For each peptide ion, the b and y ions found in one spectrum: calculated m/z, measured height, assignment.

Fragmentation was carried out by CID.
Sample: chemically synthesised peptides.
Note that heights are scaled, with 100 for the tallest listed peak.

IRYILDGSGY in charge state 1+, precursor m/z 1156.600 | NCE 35
383.156 (rel. 1) y4
433.256 (rel. 1) b3
498.183 (rel. 1) y5
546.340 (rel. 1) b4
611.267 (rel. 1) y6
659.424 (rel. 3) b5
724.351 (rel. 1) y7
774.451 (rel. 100) b6
831.472 (rel. 1) b7
887.415 (rel. 1) y8
918.504 (rel. 1) b8
975.526 (rel. 4) b9
1043.516 (rel. 1) y9

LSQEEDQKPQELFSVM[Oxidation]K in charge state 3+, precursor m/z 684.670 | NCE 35
197.112 (rel. 1) y3²⁺
201.123 (rel. 2) b2
294.148 (rel. 3) y2
314.162 (rel. 1) y5²⁺
329.182 (rel. 4) b3
393.217 (rel. 3) y3
435.225 (rel. 1) y7²⁺
458.225 (rel. 14) b4
479.727 (rel. 1) b8²⁺
480.249 (rel. 15) y4
528.254 (rel. 1) b9²⁺
547.781 (rel. 65) y9²⁺
587.267 (rel. 12) b5
592.283 (rel. 3) b10²⁺
627.317 (rel. 37) y5
675.858 (rel. 44) y11²⁺
702.294 (rel. 14) b6
733.371 (rel. 75) y12²⁺
740.401 (rel. 14) y6
786.881 (rel. 5) b13²⁺
797.893 (rel. 100) y13²⁺
830.353 (rel. 21) b7
830.397 (rel. 21) b14²⁺
869.444 (rel. 11) y7
879.931 (rel. 1) b15²⁺
926.443 (rel. 51) y15²⁺
958.448 (rel. 15) b8
997.502 (rel. 1) y8
1055.500 (rel. 1) b9
1094.555 (rel. 10) y9
1183.559 (rel. 1) b10
1222.650 (rel. 1) y10
1312.602 (rel. 1) b11
1350.709 (rel. 1) y11
1425.686 (rel. 1) b12
1572.754 (rel. 1) b13

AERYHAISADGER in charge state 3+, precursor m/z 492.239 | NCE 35
175.119 (rel. 3) y1
179.098 (rel. 1) b3²⁺
181.095 (rel. 1) y3²⁺
201.087 (rel. 1) b2
274.127 (rel. 1) y5²⁺
304.162 (rel. 1) y2
317.643 (rel. 1) y6²⁺
329.159 (rel. 27) b5²⁺
357.188 (rel. 2) b3
361.183 (rel. 22) y3
364.677 (rel. 63) b6²⁺
374.185 (rel. 4) y7²⁺
409.704 (rel. 1) y8²⁺
421.219 (rel. 84) b7²⁺
464.735 (rel. 19) b8²⁺
476.210 (rel. 12) y4
478.233 (rel. 3) y9²⁺
500.254 (rel. 2) b9²⁺
520.251 (rel. 1) b4
547.247 (rel. 21) y5
557.767 (rel. 11) b10²⁺
559.765 (rel. 1) y10²⁺
586.278 (rel. 2) b11²⁺
634.279 (rel. 100) y6
637.815 (rel. 2) y11²⁺
650.799 (rel. 7) b12²⁺
657.310 (rel. 19) b5
702.337 (rel. 1) y12²⁺
728.347 (rel. 19) b6
747.363 (rel. 30) y7
818.400 (rel. 8) y8
841.432 (rel. 2) b7
928.464 (rel. 1) b8
999.501 (rel. 1) b9

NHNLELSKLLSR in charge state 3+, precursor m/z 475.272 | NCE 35
175.119 (rel. 3) y1
240.122 (rel. 1) b4²⁺
244.663 (rel. 6) y4²⁺
252.109 (rel. 24) b2
262.151 (rel. 8) y2
304.643 (rel. 1) b5²⁺
308.711 (rel. 8) y5²⁺
352.227 (rel. 11) y6²⁺
361.185 (rel. 2) b6²⁺
366.152 (rel. 3) b3
375.235 (rel. 32) y3
408.769 (rel. 46) y7²⁺
468.749 (rel. 3) b8²⁺
473.290 (rel. 1) y8²⁺
479.236 (rel. 2) b4
488.319 (rel. 52) y4
525.291 (rel. 7) b9²⁺
529.832 (rel. 18) y9²⁺
581.833 (rel. 2) b10²⁺
586.854 (rel. 100) y10²⁺
608.279 (rel. 18) b5
616.414 (rel. 8) y5
625.349 (rel. 1) b11²⁺
655.383 (rel. 4) y11²⁺
703.446 (rel. 8) y6
721.363 (rel. 14) b6
808.395 (rel. 8) b7
816.530 (rel. 2) y7
936.490 (rel. 2) b8
945.573 (rel. 1) y8
1049.574 (rel. 1) b9
1058.657 (rel. 1) y9

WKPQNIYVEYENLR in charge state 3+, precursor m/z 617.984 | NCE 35
175.119 (rel. 1) y1
266.148 (rel. 1) y4²⁺
288.203 (rel. 8) y2
315.182 (rel. 16) b2
327.672 (rel. 2) b5²⁺
347.680 (rel. 9) y5²⁺
384.214 (rel. 17) b6²⁺
402.246 (rel. 23) y3
412.201 (rel. 6) y6²⁺
412.234 (rel. 6) b3
461.735 (rel. 27) y7²⁺
465.745 (rel. 17) b7²⁺
515.279 (rel. 33) b8²⁺
531.289 (rel. 46) y4
540.293 (rel. 3) b4
543.267 (rel. 30) y8²⁺
579.801 (rel. 37) b9²⁺
599.809 (rel. 9) y9²⁺
654.336 (rel. 9) b5
656.830 (rel. 2) y10²⁺
661.332 (rel. 19) b10²⁺
694.352 (rel. 92) y5
720.859 (rel. 2) y11²⁺
725.854 (rel. 26) b11²⁺
767.420 (rel. 22) b6
823.394 (rel. 100) y6
922.463 (rel. 58) y7
930.483 (rel. 24) b7
1029.552 (rel. 14) b8
1085.526 (rel. 28) y8
1158.594 (rel. 7) b9
1198.610 (rel. 1) y9
1312.653 (rel. 1) y10
1321.658 (rel. 1) b10

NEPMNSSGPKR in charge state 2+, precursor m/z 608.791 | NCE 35
175.119 (rel. 1) y1
244.093 (rel. 3) b2
303.214 (rel. 2) y2
316.180 (rel. 1) y6²⁺
341.146 (rel. 1) b3
373.201 (rel. 1) y7²⁺
400.267 (rel. 1) y3
438.721 (rel. 1) y8²⁺
457.288 (rel. 2) y4
472.186 (rel. 1) b4
487.248 (rel. 100) y9²⁺
544.320 (rel. 4) y5
551.769 (rel. 4) y10²⁺
586.229 (rel. 4) b5
631.352 (rel. 3) y6
673.261 (rel. 1) b6
745.395 (rel. 5) y7
760.293 (rel. 1) b7
817.315 (rel. 1) b8
876.436 (rel. 2) y8
914.367 (rel. 1) b9
973.488 (rel. 23) y9
1042.462 (rel. 1) b10
1102.531 (rel. 1) y10

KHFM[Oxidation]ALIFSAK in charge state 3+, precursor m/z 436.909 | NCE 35
147.113 (rel. 6) y1
153.095 (rel. 1) y3²⁺
207.118 (rel. 2) b3²⁺
218.150 (rel. 2) y2
226.629 (rel. 5) y4²⁺
266.161 (rel. 4) b2
280.636 (rel. 4) b4²⁺
283.171 (rel. 12) y5²⁺
305.182 (rel. 11) y3
316.155 (rel. 9) b5²⁺
339.713 (rel. 6) y6²⁺
372.697 (rel. 82) b6²⁺
375.231 (rel. 1) y7²⁺
413.230 (rel. 9) b3
429.239 (rel. 26) b7²⁺
448.749 (rel. 4) y8²⁺
452.250 (rel. 71) y4
502.773 (rel. 5) b8²⁺
522.283 (rel. 18) y9²⁺
546.289 (rel. 9) b9²⁺
560.265 (rel. 7) b4
565.334 (rel. 100) y5
581.807 (rel. 2) b10²⁺
590.813 (rel. 55) y10²⁺
631.302 (rel. 11) b5
678.419 (rel. 11) y6
744.386 (rel. 19) b6
749.456 (rel. 7) y7
857.470 (rel. 3) b7

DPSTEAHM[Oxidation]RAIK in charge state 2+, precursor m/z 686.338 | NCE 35
213.087 (rel. 1) b2
260.197 (rel. 1) y2
300.119 (rel. 1) b3
331.234 (rel. 1) y3
401.167 (rel. 1) b4
421.737 (rel. 1) y7²⁺
486.258 (rel. 1) y8²⁺
487.335 (rel. 1) y4
521.225 (rel. 1) b9²⁺
530.209 (rel. 1) b5
536.782 (rel. 1) y9²⁺
556.743 (rel. 4) b10²⁺
580.298 (rel. 3) y10²⁺
601.246 (rel. 1) b6
613.285 (rel. 7) b11²⁺
628.824 (rel. 100) y11²⁺
634.370 (rel. 1) y5
738.305 (rel. 1) b7
771.429 (rel. 1) y6
842.466 (rel. 2) y7
885.341 (rel. 1) b8
971.509 (rel. 1) y8
1041.442 (rel. 1) b9
1072.557 (rel. 1) y9
1112.479 (rel. 1) b10
1159.589 (rel. 1) y10
1225.563 (rel. 1) b11